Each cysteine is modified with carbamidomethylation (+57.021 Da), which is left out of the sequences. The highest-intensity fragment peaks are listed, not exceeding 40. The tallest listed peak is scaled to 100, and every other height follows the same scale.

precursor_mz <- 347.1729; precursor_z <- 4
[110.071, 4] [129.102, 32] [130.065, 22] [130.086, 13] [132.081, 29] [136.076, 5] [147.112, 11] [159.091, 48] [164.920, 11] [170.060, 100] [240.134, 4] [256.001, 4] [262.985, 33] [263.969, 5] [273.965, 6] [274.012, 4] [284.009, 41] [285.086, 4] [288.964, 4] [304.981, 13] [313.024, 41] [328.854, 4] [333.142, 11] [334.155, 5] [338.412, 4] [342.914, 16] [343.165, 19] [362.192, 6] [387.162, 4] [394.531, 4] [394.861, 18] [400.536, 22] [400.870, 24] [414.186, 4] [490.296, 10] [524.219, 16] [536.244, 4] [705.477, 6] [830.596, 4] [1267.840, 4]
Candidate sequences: {"WDDRHWSQKK": 0.90}
Modified residues: none
Organism: Homo sapiens
Precursor neutral mass: 1384.662 Da
Peak assignments: 110.071 = H immonium | 129.102 = y1-H2O | 130.086 = y1-NH3 | 147.112 = y1 | 159.091 = W immonium | 342.914 = precursor-NH3^4 | 343.165 = precursor-NH3^4 13C | 362.192 = y8^3 | 387.162 = internal DDR | 400.536 = y9^3 | 400.870 = y9^3 13C | 490.296 = y4 | 524.219 = internal DDRH

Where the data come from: Sample organism: Homo sapiens. Digest: trypsin. MS/MS fragmentation: HCD.